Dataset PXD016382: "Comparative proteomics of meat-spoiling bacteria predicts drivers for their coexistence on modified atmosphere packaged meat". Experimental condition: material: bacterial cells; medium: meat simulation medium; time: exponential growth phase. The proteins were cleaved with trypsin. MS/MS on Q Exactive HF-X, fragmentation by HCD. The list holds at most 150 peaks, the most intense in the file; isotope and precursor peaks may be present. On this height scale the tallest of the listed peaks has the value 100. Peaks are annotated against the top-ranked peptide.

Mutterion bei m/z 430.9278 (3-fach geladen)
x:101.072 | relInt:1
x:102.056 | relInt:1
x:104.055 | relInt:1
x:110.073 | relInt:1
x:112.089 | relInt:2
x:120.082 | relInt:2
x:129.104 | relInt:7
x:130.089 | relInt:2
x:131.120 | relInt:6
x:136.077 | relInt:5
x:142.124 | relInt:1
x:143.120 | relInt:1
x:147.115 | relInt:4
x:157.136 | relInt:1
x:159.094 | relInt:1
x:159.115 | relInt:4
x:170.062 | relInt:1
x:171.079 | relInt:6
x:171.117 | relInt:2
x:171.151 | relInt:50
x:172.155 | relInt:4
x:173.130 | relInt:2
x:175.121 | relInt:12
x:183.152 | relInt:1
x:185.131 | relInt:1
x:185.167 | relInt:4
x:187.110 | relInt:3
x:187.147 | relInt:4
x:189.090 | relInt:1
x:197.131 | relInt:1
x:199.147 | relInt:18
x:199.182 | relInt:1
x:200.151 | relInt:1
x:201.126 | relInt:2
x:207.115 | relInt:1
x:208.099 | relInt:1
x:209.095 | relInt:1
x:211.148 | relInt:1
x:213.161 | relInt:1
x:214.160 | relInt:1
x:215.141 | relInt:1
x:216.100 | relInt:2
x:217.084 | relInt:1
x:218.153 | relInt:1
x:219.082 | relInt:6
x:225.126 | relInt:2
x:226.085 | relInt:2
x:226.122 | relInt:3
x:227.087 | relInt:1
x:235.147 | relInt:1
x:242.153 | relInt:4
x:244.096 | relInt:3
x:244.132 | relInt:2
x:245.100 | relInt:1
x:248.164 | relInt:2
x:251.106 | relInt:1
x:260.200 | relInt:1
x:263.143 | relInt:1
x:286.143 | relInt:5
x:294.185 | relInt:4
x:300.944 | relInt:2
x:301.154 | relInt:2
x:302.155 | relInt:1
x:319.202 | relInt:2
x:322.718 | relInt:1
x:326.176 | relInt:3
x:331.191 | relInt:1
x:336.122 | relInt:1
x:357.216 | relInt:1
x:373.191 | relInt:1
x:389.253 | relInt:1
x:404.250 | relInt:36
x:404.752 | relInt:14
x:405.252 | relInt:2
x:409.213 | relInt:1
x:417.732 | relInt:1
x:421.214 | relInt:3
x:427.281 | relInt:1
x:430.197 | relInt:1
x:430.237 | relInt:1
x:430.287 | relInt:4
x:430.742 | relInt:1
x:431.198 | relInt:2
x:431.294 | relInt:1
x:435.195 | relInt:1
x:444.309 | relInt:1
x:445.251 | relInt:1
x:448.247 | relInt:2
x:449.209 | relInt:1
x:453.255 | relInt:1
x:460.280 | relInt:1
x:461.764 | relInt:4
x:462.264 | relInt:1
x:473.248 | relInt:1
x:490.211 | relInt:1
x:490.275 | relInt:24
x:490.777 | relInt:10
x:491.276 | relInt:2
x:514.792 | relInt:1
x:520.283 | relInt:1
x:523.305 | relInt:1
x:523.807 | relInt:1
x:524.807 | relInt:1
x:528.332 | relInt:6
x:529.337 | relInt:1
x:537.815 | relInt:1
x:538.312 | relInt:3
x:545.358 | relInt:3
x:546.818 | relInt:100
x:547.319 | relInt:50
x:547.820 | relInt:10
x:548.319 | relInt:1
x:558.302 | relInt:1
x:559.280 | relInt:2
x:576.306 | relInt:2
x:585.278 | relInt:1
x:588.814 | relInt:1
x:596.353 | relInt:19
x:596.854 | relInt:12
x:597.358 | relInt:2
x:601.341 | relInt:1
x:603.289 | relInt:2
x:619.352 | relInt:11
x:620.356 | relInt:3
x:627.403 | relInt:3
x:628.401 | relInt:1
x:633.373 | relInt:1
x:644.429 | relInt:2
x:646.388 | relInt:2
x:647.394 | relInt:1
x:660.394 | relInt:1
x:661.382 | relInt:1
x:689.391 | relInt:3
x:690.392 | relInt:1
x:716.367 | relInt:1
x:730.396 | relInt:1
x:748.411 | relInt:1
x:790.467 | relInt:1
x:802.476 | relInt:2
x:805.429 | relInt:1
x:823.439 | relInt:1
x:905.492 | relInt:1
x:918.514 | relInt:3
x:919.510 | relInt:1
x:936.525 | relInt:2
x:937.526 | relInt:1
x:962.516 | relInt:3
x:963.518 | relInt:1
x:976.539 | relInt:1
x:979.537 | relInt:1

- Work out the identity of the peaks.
  y1 +R at 175.121 | y3 +LR at 444.309 | y4 +T at 545.358 | y5 +V at 644.429 | y5^2+ at 322.718 | y6^2+ +Y at 404.250 | y7^2+ +D at 461.764 | y8 +G at 979.537 | y8^2+ at 490.275 | y9^2+ +L at 546.818 | y10^2+ +V at 596.353 | b2 +VV at 199.147 | y3-NH3 at 427.281 | y4-NH3 at 528.332 | y5-NH3 at 627.403 | y6-NH3 at 790.467 | y7-NH3 at 905.492 | y7-NH3^2+ at 453.255 | y8-NH3 at 962.516 | y9-H2O^2+ at 537.815 | a2 at 171.151 | int(LG-CO) at 143.120 | int(LG) at 171.117 | int(VT-CO) at 173.130 | int(VL-CO) at 185.167 | int(TL-CO) at 187.147 | int(TL-H2O) at 197.131 | int(VT) at 201.126 | int(VL) at 213.161 | int(TL) at 215.141 | int(YV-CO) at 235.147 | int(YV) at 263.143 | int(LGD) at 286.143 | int(GDY) at 336.122 | int(GDYV) at 435.195 | int(LGDY) at 449.209 | imm. R-NH3 at 112.089 | imm. Y at 136.077 | a2 M+1 at 172.155 | b2 M+1 at 200.151 | y6^2+ M+1 at 404.752 | y6^2+ M+2 at 405.252 | y7^2+ M+1 at 462.264 | y8^2+ M+1 at 490.777 | y8^2+ M+2 at 491.276 | y4-NH3 M+1 at 529.337 | y9^2+ M+1 at 547.319 | y9^2+ M+2 at 547.820 | y9^2+ M+3 at 548.319 | y10^2+ M+1 at 596.854 | y10^2+ M+2 at 597.358 | y5-NH3 M+1 at 628.401 | y8-NH3 M+1 at 963.518

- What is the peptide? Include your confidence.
  VVLGDYVTLRR
Conf.: 99%

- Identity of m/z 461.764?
  At m/z 461.764 the ion is y7^2+, which denotes the last 7 residues (DYVTLRR), charge 2+.

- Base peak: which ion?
  The m/z 546.818 peak is y9^2+, meaning the last 9 residues (LGDYVTLRR), charge 2+.

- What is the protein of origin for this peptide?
  Aminopeptidase (KII88_07135, A0AB35G084, Leuconostoc gelidum), residues 492 to 502; it is shared, with other genes numbering 2.

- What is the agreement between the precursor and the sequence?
  Theoretical m/z 430.9225; mass error +12.4 ppm.